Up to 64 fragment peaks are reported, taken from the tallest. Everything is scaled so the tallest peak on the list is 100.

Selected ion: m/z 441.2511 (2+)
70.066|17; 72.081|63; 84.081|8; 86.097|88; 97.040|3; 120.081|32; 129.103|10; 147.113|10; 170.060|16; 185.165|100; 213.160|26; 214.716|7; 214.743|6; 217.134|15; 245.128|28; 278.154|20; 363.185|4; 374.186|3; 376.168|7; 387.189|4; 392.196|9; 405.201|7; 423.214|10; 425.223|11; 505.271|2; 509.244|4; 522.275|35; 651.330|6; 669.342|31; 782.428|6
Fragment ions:
y1: 147.11
y2: 278.15
y3: 425.22
y4: 522.28
y5: 669.34
y6: 782.43
b2: 213.16
y1-H2O: 129.10
a2: 185.17
int. FP-CO: 217.13
int. FP: 245.13
int. PFM: 376.17
int. FPF: 392.20
immonium P: 70.07
immonium V: 72.08
immonium K-NH3: 84.08
immonium L/I: 86.10
immonium F: 120.08
Possible sequences: {"VIFPFMK": "99%"}
Molecular formula: C45H68N8O8S; Calculated monoisotopic mass: 880.4881 Da; Mass error: -0.5 ppm; Bonds covered: 6 of 6; Taxon: Mus musculus; Measured neutral mass: 880.488 Da; Order not shown by the fragments: none

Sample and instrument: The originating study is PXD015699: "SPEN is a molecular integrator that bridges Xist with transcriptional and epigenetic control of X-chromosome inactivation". Organism of origin: Mus musculus. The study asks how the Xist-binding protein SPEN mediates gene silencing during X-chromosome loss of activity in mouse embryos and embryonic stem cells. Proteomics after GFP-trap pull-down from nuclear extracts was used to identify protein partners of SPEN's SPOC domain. Proteins were cut into peptides with trypsin. Note that the data were acquired on Q Exactive HF-X with HCD fragmentation.